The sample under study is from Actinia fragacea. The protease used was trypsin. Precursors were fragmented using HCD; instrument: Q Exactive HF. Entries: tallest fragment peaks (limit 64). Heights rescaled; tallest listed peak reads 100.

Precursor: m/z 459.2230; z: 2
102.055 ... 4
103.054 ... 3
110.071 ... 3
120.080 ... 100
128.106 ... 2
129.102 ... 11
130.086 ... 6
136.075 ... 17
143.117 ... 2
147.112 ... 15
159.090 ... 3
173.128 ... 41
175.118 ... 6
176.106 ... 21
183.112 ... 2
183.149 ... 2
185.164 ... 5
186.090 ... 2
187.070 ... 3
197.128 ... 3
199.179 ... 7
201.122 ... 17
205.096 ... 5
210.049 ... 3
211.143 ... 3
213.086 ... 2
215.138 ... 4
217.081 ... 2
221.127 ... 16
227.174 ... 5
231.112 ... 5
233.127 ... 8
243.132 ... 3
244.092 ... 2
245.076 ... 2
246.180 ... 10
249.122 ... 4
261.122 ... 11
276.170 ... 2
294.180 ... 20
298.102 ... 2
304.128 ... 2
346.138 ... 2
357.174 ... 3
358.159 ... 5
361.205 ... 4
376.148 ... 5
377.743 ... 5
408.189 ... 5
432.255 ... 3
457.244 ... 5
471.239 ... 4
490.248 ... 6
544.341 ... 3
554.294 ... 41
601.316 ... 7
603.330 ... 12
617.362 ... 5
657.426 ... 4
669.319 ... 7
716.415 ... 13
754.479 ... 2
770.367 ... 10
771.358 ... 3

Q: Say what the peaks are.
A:
| m/z | ion |
|---|---|
| 120.080 | F immonium |
| 129.102 | y1-H2O |
| 130.086 | y1-NH3 |
| 136.075 | Y immonium |
| 147.112 | y1 |
| 213.086 | int. DP |
| 217.081 | int. TD |
| 221.127 | a2 |
| 231.112 | b2-H2O |
| 233.127 | int. PY-CO |
| 249.122 | b2 |
| 261.122 | int. PY |
| 276.170 | y2-H2O |
| 294.180 | y2 |
| 346.138 | b3-H2O |
| 376.148 | int. DPY |
| 408.189 | int. PYF |
| 457.244 | y3 |
| 554.294 | y4 |
| 669.319 | y5 |
| 770.367 | y6 |

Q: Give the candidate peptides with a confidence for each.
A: FTDPYFK
Probability correct: 99%
Runners-up: nothing close

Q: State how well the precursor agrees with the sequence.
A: By calculation the m/z is 459.2238, which means an error of -1.8 ppm.

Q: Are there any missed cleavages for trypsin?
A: Zero missed sites.